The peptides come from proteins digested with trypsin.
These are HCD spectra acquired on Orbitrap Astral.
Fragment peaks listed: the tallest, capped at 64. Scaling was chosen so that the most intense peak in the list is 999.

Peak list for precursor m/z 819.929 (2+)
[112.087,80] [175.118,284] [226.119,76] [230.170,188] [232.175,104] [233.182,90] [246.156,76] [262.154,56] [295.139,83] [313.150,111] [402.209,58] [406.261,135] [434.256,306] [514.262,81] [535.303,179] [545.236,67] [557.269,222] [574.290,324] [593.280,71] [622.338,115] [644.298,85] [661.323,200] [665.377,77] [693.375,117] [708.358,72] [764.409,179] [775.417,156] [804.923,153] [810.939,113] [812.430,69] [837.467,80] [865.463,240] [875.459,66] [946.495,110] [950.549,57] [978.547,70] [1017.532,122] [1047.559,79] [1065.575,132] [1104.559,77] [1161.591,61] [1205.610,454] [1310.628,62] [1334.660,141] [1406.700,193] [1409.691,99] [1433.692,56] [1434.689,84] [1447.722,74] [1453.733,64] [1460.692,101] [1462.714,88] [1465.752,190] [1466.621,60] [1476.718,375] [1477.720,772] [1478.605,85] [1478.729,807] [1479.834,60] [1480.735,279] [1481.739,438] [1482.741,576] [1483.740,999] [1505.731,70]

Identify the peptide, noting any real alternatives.
- (tmtpro)-ETSAATLSPGASSR - secure

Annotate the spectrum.
112.087 Imm-R-NH3 | 175.118 y1 | 226.119 internal PGA | 262.154 y2 | 313.150 internal SPGA | 402.209 y4-H2O | 406.261 a1 | 434.256 b1 | 535.303 b2 | 557.269 y6-NH3 | 574.290 y6 | 622.338 b3 | 644.298 y7-NH3 | 661.323 y7 | 665.377 a4 | 693.375 b4 | 764.409 b5 | 810.939 precursor-H2O++ | 837.467 a6 | 865.463 b6 | 875.459 y9 | 946.495 y10 | 950.549 a7 | 978.547 b7 | 1017.532 y11 | 1047.559 b8-H2O | 1065.575 b8 | 1104.559 y12 | 1205.610 y13

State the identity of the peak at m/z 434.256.
What appears at m/z 434.256 is b1, namely the first residue (E), charge 1+.